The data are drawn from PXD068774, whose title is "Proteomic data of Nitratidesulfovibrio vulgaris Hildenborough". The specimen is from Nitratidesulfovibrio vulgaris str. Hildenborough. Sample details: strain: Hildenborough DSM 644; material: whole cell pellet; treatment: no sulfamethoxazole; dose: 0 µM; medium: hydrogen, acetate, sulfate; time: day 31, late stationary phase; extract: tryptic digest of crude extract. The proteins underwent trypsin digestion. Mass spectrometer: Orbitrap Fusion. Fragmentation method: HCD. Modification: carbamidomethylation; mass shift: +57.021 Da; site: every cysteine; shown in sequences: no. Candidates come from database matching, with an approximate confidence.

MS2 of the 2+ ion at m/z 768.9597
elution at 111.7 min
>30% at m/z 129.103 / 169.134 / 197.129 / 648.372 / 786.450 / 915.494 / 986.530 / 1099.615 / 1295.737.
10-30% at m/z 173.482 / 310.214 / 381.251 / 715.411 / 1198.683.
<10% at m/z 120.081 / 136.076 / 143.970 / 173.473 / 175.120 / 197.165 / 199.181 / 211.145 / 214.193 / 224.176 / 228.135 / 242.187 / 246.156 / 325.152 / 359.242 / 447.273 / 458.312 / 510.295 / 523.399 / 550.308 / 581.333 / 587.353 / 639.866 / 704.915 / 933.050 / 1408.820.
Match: KIPVLAEAQEVIAR
Match confidence: 0.99
PTMs: none | Calculated mass: 1535.9035 Da | Cleavages seen: 13 of 13 | Protein: Small ribosomal subunit protein uS4 (rpsD, Q72CF5) | Protein's organism: Nitratidesulfovibrio vulgaris
Ion assignments: 1295.737 [y12] | 1099.615 [y10] | 986.530 [y9] | 648.372 [y12^2] | 197.129 [internal PV] | 915.494 [y8] | 169.134 [internal PV-CO] | 786.450 [y7] | 310.214 [internal IPV] | 1198.683 [y11] | 715.411 [y6] | 381.251 [internal PVLA] | 242.187 [b2] | 510.295 [internal PVLAE] | 175.120 [y1] | 246.156 [y2] | 587.353 [y5] | 704.915 [y13^2] | 458.312 [y4] | 359.242 [y3] | 581.333 [b11-NH3^2] | 224.176 [b2-H2O] | 211.145 [internal IP] | 1408.820 [y13] | 550.308 [y10^2] | 214.193 [a2]